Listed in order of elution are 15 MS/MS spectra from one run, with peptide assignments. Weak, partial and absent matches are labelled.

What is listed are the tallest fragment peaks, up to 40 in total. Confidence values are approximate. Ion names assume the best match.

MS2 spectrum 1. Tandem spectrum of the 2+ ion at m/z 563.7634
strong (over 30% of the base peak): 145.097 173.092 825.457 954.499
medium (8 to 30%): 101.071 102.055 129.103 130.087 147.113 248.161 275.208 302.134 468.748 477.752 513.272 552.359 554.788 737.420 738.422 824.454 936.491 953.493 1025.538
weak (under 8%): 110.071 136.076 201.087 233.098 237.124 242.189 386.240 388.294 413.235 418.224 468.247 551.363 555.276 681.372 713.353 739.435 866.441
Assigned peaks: no assignments
Top candidate: none found
Part of the spectrum fits: TAESGEYLKK (2+), giving y1 147.113, b2 173.092, y2 275.208, b3 302.134, y3 388.294, y6 737.420, y7 824.454, y8 953.493

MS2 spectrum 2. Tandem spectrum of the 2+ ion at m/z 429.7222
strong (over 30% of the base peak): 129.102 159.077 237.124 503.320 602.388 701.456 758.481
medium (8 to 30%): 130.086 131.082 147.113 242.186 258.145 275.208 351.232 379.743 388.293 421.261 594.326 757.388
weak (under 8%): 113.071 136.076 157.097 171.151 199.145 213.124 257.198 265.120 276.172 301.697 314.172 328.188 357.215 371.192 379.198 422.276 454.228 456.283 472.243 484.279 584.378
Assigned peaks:
| m/z | ion |
|---|---|
| 129.102 | y1-H2O |
| 130.086 | y1-NH3 |
| 136.076 | immonium Y |
| 147.113 | y1 |
| 237.124 | a2 |
| 257.198 | y2-H2O |
| 265.120 | b2 |
| 275.208 | y2 |
| 379.198 | y6++ |
| 422.276 | y3 |
| 594.326 | y5 |
| 757.388 | y6 |
Top candidate: TYGDFKK
Match probability: 90%
PTMs: none; Chemical formula: C40H59N9O12; Calculated monoisotopic mass: 857.4283 Da
Probable second peptide in the scan: TGVVDIKK (2+), giving b2 159.077, b3 258.145, b4 357.215, y3 388.293, b5 472.243, y4 503.320, y5 602.388, y6 701.456, y7 758.481

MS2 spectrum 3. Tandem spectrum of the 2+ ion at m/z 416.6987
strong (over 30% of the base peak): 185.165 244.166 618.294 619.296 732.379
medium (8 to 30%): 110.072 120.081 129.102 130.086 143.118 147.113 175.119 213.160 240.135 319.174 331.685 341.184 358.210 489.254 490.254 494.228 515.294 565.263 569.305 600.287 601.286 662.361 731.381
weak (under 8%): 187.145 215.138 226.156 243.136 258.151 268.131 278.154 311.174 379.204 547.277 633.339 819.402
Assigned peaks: no assignments
Top candidate: no confident match

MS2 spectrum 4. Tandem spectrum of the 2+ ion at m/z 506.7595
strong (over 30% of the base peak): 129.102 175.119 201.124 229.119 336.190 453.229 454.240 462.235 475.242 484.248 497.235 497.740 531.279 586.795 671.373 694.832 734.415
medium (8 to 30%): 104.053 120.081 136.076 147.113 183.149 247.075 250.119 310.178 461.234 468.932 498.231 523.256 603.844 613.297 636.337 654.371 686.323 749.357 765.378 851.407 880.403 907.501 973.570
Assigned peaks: no assignments
Top candidate: not identified

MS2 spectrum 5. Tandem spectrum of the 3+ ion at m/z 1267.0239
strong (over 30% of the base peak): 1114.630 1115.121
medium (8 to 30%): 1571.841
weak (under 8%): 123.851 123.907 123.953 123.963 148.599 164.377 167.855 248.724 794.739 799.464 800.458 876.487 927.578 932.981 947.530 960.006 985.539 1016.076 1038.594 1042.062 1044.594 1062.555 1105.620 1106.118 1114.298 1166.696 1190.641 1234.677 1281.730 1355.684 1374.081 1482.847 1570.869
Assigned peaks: no assignments
Top candidate: unidentified

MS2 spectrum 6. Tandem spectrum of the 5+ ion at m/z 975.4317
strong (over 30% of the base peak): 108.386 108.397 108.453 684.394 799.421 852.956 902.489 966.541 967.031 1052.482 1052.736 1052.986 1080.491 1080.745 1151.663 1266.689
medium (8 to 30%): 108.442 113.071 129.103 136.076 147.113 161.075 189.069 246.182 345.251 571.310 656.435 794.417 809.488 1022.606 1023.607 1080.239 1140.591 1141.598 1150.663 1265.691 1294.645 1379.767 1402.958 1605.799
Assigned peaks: no assignments
Top candidate: not identified

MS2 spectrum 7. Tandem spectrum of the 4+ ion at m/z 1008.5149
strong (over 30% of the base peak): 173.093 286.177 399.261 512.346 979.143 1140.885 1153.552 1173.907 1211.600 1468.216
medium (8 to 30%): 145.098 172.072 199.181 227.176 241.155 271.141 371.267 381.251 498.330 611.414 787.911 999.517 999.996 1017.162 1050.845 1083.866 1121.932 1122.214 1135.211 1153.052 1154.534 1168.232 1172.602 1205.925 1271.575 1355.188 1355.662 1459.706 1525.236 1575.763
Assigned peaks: no assignments
Top candidate: unassigned

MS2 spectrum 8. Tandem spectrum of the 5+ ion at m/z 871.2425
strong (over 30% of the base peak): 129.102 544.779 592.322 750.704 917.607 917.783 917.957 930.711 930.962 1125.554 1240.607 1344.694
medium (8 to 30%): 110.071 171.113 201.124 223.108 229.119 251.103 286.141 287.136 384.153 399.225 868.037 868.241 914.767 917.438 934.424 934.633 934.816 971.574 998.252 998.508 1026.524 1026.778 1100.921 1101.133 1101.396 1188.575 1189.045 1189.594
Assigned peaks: no assignments
Top candidate: no confident match

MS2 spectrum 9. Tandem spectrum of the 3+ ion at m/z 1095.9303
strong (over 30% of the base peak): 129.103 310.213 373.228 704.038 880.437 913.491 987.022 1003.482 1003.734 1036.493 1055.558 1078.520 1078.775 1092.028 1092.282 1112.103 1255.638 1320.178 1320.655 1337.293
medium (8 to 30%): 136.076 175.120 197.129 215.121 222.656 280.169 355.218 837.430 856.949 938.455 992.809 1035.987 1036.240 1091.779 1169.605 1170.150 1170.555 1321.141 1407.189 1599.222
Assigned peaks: no assignments
Top candidate: unassigned

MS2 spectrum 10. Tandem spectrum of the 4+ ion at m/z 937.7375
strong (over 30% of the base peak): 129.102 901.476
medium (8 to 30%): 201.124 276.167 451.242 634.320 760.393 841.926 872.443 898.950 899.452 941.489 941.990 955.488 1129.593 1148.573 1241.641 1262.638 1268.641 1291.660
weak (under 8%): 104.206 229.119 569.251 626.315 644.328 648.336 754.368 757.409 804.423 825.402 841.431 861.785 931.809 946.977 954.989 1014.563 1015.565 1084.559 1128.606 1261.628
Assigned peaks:
| m/z | ion |
|---|---|
| 569.251 | y5 |
| 754.368 | y7 |
| 825.402 | y8 |
| 1241.641 | y22-NH3++ |
Top candidate: VYKGTGSTVLENIELFEKNELSEITQAGKPHQGM
Match probability: 60%
Probable second peptide in the scan: DITGKELDEFLKEYNIPGISGVDTR (3+), giving b2 229.119, y2 276.167, y6 634.320, b6 644.328, b7 757.409, y8 804.423, y9 901.476, y10 1014.563, y11 1128.606, b11 1261.628, y12 1291.660

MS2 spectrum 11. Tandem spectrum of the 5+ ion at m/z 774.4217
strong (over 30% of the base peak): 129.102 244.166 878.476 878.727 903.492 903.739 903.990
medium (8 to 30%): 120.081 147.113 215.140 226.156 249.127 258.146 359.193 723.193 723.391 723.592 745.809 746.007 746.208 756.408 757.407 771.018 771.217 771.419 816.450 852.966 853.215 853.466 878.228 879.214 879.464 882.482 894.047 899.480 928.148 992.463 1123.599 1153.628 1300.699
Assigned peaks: no assignments
Top candidate: no confident match

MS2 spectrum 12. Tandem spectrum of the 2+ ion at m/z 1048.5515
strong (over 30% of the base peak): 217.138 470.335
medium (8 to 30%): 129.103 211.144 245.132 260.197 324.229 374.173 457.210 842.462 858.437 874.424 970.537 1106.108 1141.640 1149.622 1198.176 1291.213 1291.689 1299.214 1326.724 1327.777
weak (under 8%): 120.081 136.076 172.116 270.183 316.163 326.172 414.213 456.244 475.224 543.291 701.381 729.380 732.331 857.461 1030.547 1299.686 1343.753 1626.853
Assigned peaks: no assignments
Top candidate: no confident match

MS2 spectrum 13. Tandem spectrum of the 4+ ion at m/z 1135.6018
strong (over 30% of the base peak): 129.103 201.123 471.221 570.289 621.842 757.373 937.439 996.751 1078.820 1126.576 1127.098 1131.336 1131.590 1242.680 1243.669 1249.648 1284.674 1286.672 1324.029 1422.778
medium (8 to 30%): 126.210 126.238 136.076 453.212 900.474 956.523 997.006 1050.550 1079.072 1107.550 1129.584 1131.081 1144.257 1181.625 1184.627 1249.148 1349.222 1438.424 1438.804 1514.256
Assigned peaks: no assignments
Top candidate: no reliable match

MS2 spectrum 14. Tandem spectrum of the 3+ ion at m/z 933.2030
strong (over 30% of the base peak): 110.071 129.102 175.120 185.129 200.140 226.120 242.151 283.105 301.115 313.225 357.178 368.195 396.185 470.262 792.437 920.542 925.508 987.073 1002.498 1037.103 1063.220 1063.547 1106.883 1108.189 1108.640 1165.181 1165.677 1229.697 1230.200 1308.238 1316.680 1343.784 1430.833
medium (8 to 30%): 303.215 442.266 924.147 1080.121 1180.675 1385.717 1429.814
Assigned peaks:
| m/z | ion |
|---|---|
| 175.120 | y1 |
| 185.129 | b2 |
| 242.151 | b3 |
| 442.266 | a5 |
| 470.262 | b5 |
| 1229.697 | y10 |
| 1429.814 | y12 |
Top candidate: IAGVELGSVSIATAVSLETEKDLLIIR
Match probability: 60%

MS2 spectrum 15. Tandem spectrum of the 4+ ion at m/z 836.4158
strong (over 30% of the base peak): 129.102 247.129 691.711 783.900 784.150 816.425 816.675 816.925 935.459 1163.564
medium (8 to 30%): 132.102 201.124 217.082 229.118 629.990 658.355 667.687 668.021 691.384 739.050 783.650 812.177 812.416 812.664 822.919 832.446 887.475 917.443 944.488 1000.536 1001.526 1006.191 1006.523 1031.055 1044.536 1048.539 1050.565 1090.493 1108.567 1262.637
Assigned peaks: no assignments
Top candidate: not identified

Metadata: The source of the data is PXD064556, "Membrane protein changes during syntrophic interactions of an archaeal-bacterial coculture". Organisms in this study: Nitratidesulfovibrio vulgaris str. Hildenborough and Methanococcus maripaludis S2. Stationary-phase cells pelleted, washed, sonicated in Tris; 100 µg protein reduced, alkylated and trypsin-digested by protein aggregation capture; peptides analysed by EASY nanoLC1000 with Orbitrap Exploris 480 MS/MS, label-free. Recorded for this sample: treatment: monoculture; material: whole cells; medium: CCMA medium, anaerobic, 37 °C; time: stationary phase. Proteins were digested with trypsin. MS instrument: Orbitrap Exploris 480 | fragmentation: HCD.